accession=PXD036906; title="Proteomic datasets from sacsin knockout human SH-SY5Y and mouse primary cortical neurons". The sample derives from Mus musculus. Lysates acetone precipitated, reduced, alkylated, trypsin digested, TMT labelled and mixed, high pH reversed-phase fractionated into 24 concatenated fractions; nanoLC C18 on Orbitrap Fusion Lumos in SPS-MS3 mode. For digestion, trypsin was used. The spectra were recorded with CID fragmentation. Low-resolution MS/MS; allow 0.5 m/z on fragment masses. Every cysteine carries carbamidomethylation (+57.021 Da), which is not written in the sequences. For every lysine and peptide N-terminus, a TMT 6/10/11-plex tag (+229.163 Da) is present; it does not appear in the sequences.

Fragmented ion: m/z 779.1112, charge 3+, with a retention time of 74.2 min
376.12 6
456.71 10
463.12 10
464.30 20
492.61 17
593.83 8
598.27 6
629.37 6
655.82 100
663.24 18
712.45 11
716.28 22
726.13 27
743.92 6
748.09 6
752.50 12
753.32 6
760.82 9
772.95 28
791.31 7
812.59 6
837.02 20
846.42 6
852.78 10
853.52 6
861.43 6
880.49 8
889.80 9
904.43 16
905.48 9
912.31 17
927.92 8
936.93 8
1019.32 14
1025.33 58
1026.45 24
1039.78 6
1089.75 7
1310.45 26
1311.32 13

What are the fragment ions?
y1 +K = 376.12 | y2 +S = 463.12 | y4 +SL = 663.24 | y5 +Q = 791.31 | y6 +L = 904.43 | y7 +D = 1019.32 | y10 +PGH = 1310.45 | y10^2+ = 655.82 | y11^2+ +L = 712.45 | b5 = 726.13 | b6 +W = 912.31 | b6^2+ = 456.71 | b7 +L = 1025.33 | b11^2+ = 716.28 | b13^2+ +LQ = 837.02 | b14^2+ +S = 880.49 | b15^2+ +L = 936.93 | b15-H2O^2+ = 927.92 | y6 iso1 = 905.48 | b7 iso1 = 1026.45 | y10 iso1 = 1311.32

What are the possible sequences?
SAPIQWLPGHDLQSLSK, firm, 99%

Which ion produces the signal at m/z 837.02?
Ion b13^2+ is the peak at m/z 837.02: the first 13 residues (SAPIQWLPGHDLQ), charge 2+.

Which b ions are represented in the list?
b5, b6, b7, b11, b13, b14 and b15.